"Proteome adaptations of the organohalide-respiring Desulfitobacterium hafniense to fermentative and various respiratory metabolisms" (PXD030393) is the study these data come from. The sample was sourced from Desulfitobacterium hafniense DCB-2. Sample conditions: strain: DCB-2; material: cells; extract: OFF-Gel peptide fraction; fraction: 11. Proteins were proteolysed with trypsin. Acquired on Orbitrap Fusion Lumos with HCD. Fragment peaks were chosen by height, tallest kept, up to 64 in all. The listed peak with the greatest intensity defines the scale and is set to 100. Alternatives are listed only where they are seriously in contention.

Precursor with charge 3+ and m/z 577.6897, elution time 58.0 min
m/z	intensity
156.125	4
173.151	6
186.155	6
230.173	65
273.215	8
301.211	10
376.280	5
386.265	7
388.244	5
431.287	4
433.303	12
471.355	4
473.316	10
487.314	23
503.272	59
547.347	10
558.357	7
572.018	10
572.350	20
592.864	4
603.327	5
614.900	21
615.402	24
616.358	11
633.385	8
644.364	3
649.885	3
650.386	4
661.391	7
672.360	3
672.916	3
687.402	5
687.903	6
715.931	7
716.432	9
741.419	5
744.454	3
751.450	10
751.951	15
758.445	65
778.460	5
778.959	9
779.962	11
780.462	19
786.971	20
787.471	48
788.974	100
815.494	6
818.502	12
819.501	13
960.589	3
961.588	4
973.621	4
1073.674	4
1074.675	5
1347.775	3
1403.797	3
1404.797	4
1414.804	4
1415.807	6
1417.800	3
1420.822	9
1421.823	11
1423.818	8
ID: (+229.16)-ASDIK(+229.16)PNNGK(+229.16)
Confidence in the match: 99%
Alternative assignments: none close
Mods: a TMT 6/10/11-plex tag on the N-terminus, a TMT 6/10/11-plex tag on K5 and a TMT 6/10/11-plex tag on K10; Chemical formula: C67[13C]12H134N17[15N]3O22; Mass error: +10.2 ppm; Cleavages seen: 9 of 9; Protein: Radical SAM domain protein (Dhaf_3141, B8G0A3); Organism: Desulfitobacterium hafniense; Observed mass: 1730.047 Da
Peak annotations:
376.280: y1
433.303: y2
547.347: y3
661.391: y4
758.445: y5
558.357: y6 2+
614.900: y7 2+
715.931: y9 2+
301.211: b1
388.244: b2
503.272: b3
616.358: b4
973.621: b5
487.314: b5 2+
592.864: b7 2+
649.885: b8 2+
644.364: y4-NH3
741.419: y5-NH3
273.215: a1
572.018: precursor-NH3 3+
230.173: whole tag
572.350: precursor-NH3 3+ isotope
615.402: y7 2+ isotope
650.386: b8 2+ isotope
716.432: y9 2+ isotope